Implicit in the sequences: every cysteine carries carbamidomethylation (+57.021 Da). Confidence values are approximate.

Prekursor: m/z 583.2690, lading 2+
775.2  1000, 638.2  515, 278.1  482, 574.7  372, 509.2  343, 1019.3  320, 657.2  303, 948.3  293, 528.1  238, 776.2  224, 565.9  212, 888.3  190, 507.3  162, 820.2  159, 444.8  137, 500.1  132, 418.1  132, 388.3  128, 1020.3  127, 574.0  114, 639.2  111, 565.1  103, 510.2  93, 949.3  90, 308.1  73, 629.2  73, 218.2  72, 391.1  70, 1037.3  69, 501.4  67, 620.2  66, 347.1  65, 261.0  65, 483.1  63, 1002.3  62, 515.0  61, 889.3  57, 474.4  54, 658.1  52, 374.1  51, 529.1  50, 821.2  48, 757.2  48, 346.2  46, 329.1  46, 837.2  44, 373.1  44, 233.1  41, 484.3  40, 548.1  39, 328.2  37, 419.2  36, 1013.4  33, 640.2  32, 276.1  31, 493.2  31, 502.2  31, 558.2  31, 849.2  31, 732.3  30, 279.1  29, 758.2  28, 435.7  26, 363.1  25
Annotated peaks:
218.2 → y2 +AK
346.2 → y3 +Q
509.2 → y4 +Y
638.2 → y5 +E
775.2 → y6 +H
388.3 → y6 2+
888.3 → y7 +L
444.8 → y7 2+
278.1 → b2 +M[Dioxidation]N
391.1 → b3 +L
528.1 → b4 +H
657.2 → b5 +E
820.2 → b6 +Y
948.3 → b7 +Q
1019.3 → b8 +A
328.2 → y3-H2O
620.2 → y5-H2O
757.2 → y6-H2O
261.0 → b2-NH3
373.1 → b3-H2O
374.1 → b3-NH3
363.1 → a3
500.1 → a4
629.2 → a5
574.0 → precursor-H2O 2+
529.1 → b4 iso1
658.1 → b5 iso1
776.2 → y6 iso1
821.2 → b6 iso1
889.3 → y7 iso1
949.3 → b7 iso1
1020.3 → b8 iso1
Possible identities:
1. M[Dioxidation]NLHEYQAK, 90%
Modifications: dioxidation on M1
Elemental formula: C49H76N14O17S
Calculated mass: 1164.5234 Da
Error: +0.1 ppm
Intensity explained: 71%
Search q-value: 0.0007
Source protein: Succinate--CoA ligase [ADP-forming] subunit beta (sucC, P0A838)
Measured neutral mass: 1164.523 Da

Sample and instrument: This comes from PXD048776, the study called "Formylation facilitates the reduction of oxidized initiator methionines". The sample derives from Escherichia coli. Sample details: method: C18 nanoLC, Orbitrap Fusion Lumos, positive mode, DDA CID. The digestion used trypsin. Frag. method: CID. Expect fragment mass errors of up to 0.5 m/z.